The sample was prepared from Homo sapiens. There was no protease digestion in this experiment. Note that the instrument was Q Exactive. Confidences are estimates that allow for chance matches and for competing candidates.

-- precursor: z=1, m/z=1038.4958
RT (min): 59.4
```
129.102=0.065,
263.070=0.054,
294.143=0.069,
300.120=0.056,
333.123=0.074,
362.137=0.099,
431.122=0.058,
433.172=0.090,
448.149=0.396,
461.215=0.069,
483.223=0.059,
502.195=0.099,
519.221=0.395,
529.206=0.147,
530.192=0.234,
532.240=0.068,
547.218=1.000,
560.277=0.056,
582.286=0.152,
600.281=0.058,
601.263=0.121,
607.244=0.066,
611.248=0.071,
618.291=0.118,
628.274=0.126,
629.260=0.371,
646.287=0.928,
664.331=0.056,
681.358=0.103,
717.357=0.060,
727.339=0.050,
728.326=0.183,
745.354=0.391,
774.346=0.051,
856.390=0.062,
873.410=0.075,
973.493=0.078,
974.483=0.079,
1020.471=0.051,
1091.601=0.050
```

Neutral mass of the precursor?
1037.489 Da, obtained as 1 × (m/z − 1.00728).

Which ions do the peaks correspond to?
263.070 = int(M(+15.99)D), 294.143 = y2, 333.123 = b3, 362.137 = int(M(+15.99)DV), 431.122 = b4-NH3, 433.172 = int(AM(+15.99)DV), 448.149 = b4, 483.223 = b5-CH4SO, 519.221 = a5, 529.206 = b5-H2O, 530.192 = b5-NH3, 547.218 = b5, 582.286 = b6-CH4SO, 618.291 = a6, 628.274 = b6-H2O, 629.260 = b6-NH3, 646.287 = b6, 681.358 = b7-CH4SO, 717.357 = a7, 727.339 = b7-H2O, 728.326 = b7-NH3, 745.354 = b7, 856.390 = b8-NH3, 873.410 = b8, 1020.471 = p-H2O

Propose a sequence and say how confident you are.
{"NAM(+15.99)DVVVQF": "very strong"}

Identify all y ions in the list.
y2.

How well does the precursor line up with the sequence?
From the calculated m/z, 1038.4925, an error of +3.2 ppm follows.

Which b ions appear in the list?
b3, b4, b5, b6, b7 and b8.